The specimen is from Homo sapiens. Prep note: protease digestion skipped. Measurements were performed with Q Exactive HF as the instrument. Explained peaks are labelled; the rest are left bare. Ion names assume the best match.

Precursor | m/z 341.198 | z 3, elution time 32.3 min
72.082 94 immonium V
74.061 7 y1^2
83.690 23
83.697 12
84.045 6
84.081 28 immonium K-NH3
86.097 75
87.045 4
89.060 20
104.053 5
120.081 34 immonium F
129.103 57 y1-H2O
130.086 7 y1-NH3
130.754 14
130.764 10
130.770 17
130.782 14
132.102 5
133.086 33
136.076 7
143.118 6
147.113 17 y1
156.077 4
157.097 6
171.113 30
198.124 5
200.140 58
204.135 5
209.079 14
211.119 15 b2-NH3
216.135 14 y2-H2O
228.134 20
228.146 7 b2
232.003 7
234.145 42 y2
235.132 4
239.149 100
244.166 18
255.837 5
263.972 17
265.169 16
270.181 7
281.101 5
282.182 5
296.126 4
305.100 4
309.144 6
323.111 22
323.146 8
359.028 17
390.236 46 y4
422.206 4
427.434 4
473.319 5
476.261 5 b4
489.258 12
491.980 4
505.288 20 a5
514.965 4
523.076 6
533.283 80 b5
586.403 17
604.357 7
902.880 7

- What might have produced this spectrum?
  ARFTGVGVSK
Confidence: 99%
Runners-up: -